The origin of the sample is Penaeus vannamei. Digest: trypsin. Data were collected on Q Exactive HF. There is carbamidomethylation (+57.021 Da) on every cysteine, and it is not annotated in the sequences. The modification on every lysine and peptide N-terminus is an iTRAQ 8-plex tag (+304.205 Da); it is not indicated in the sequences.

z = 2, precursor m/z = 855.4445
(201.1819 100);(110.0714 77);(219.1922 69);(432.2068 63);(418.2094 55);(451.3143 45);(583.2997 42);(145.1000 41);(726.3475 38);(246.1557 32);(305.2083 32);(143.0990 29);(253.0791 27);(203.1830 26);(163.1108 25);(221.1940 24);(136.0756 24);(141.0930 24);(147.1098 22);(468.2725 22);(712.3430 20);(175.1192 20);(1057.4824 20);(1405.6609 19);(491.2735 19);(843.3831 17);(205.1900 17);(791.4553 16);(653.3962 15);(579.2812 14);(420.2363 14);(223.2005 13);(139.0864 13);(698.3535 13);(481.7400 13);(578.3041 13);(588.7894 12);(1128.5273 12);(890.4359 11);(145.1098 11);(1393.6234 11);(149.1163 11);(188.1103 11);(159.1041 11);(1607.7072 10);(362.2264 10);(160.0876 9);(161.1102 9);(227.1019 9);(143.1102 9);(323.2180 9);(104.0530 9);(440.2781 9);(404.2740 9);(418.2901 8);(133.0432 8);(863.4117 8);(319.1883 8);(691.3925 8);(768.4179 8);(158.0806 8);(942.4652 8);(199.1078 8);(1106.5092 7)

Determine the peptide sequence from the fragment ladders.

Precursor m/z 855.4445, charge 2+, neutral mass 1708.874 Da.

The y series goes from the C-terminus, and its starting value is water plus a proton (19.018):
y1 451.3143: +432.2965 = K(+304.21)
y3 653.3962: +202.0819 = a gap that may be A + M, or T + T (this step gives no order)
y4 768.4179: +115.0217 = D
Gap between the last y ion and the whole peptide (MH+): 941.46 = an unassigned stretch

b ladder, starting at 1.007 for a proton, read from the N-terminus:
b1 468.2725: +467.2652 = Y with the terminal +304.21
b2 583.2997: +115.0272 = D
b3 712.3430: +129.0433 = E
b4 843.3831: +131.0401 = M
b5 942.4652: +99.0821 = V
b6 1057.4824: +115.0172 = D
b7 1128.5273: +71.0449 = A
From the final b ion to the whole peptide (MH+ minus water): 563.34 = a gap that may be K(+304.21) + M (this step gives no order)

From b 1128.5273, y 451.3143 and the neutral mass: 131.05 = M

Record: peptide YDEMVDAMK, matched; mass 1708.863 Da, calculated.

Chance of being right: 90%
Fragment annotation: 451.31 y1 | 653.40 y3 | 768.42 y4 | 468.27 b1 | 583.30 b2 | 712.34 b3 | 843.38 b4 | 942.47 b5 | 1057.48 b6 | 1128.53 b7 | 440.28 a1 | 104.05 immonium M | 136.08 immonium Y